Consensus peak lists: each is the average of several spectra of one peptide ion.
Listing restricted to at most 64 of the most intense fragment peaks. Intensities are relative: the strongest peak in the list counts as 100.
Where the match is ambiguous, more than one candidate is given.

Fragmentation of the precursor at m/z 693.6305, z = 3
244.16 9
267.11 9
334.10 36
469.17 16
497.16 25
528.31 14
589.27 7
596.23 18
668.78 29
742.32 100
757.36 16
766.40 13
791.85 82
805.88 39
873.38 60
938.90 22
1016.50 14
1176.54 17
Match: SDMYVFC[+57.0215]C[+57.0215]SYTHNVAPK
Estimated confidence: near certain
Elemental formula: C90H131N23O28S3; Intensity explained: 84%; Residues whose order the peaks leave open: S1-D2, S9-H12, N13-A15, P16-K17
Peaks accounted for:
| m/z | ion |
|---|---|
| 244.16 | y2 |
| 334.10 | b3 |
| 469.17 | a4 |
| 497.16 | b4 |
| 528.31 | y5 |
| 596.23 | b5 |
| 668.78 | y11²⁺ |
| 742.32 | y12²⁺ |
| 791.85 | y13²⁺ |
| 873.38 | y14²⁺ |
| 938.90 | y15²⁺ |
| 1016.50 | y9 |
| 1176.54 | y10 |

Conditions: Sample source (organism): Zea mays. Fragmentation | CID.